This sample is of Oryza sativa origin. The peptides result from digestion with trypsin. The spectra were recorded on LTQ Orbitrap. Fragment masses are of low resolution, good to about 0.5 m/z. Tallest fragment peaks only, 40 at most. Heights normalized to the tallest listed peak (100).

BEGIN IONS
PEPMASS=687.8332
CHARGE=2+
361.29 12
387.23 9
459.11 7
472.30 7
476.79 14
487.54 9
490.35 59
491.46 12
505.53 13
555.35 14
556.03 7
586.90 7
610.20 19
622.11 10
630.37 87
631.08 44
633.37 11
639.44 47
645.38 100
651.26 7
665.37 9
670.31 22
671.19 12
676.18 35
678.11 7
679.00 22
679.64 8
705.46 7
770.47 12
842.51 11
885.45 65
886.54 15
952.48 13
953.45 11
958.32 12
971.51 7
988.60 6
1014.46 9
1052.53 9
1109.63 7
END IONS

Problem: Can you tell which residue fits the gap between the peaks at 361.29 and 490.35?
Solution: Taking the difference yields 129.06, in agreement with glutamate (E), residue mass 129.04.

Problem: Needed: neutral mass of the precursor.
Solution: Neutral mass = 2 × (m/z − 1.00728) = 1373.652 Da.

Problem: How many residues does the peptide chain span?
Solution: 12 amino acid residues.

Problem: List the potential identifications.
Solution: {"DRDQGVVDESVR": 0.99}

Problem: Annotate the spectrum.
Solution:
| m/z | ion |
|---|---|
| 361.29 | y3+ |
| 387.23 | b3+ |
| 472.30 | y4-H2O+ |
| 490.35 | y4+ |
| 491.46 | y4+ iso1 |
| 555.35 | b5-NH3+ |
| 630.37 | y11++ |
| 679.00 | precursor-H2O++ |
| 770.47 | b7+ |
| 842.51 | y8-H2O+ |
| 885.45 | b8+ |
| 886.54 | b8+ iso1 |
| 971.51 | y9-NH3+ |
| 988.60 | y9+ |
| 1014.46 | b9+ |

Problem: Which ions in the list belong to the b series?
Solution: b3, b7, b8 and b9.

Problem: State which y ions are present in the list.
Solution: y3, y4, y9 and y11.

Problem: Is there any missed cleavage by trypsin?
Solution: Cleavage did not occur after R2; the total is 1.

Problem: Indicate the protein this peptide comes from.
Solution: glutathione transferase (Os01g0369700, A0A0P0V353), residues 144 to 155 (other genes whose proteins hold it: 2).